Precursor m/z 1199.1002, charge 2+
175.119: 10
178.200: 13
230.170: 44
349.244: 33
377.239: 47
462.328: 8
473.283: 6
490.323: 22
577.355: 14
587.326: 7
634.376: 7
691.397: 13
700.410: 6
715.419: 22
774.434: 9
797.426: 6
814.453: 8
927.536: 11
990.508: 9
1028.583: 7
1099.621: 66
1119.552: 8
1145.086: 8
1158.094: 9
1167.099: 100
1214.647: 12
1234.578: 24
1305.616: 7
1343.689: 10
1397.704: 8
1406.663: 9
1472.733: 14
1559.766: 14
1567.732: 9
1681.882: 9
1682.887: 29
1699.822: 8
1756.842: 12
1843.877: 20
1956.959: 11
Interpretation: [TMT6plex]-FLSGGM[Oxidation]SEEDATLNLNAINR
Confidence: confident, 99%
Monoisotopic mass: 2396.1845 Da | Precursor error: +0.6 ppm | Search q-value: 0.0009 | Protein match: Fructose-bisphosphate aldolase B (Aldob, Q91Y97) | Residues: 270-289 | Measured neutral mass: 2396.186 Da
Fragment matches:
- y1+, 175.119
- cleaved tag, 230.170
- a1+, 349.244
- b1+, 377.239
- a2+, 462.328
- y4+, 473.283
- b2+, 490.323
- b3+, 577.355
- y5+, 587.326
- b4+, 634.376
- b5+, 691.397
- y6+, 700.410
- b6-CH4SO+, 774.434
- y7-NH3+, 797.426
- y7+, 814.453
- y8+, 927.536
- b8-CH4SO+, 990.508
- y9+, 1028.583
- y10+, 1099.621
- b9-CH4SO+, 1119.552
- prec-CH4SO++, 1167.099
- y11+, 1214.647
- b10-CH4SO+, 1234.578
- b11-CH4SO+, 1305.616
- y12+, 1343.689
- b12-CH4SO+, 1406.663
- y13+, 1472.733
- y14+, 1559.766
- y16-CH4SO+, 1699.822
- y17-CH4SO+, 1756.842
- y18-CH4SO+, 1843.877
- y19-CH4SO+, 1956.959

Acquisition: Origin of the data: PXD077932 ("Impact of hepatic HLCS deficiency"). Sample origin: Mus musculus. Sample conditions: run type: fraction series; material: liver; genotype: Hlcs floxed; time: 24 h fasted; tmt mix: eGFP-injected control and iCre-injected Hlcs liver knockout; fraction: 3. Digestion enzyme: trypsin. Measured on Orbitrap Fusion Lumos (HCD).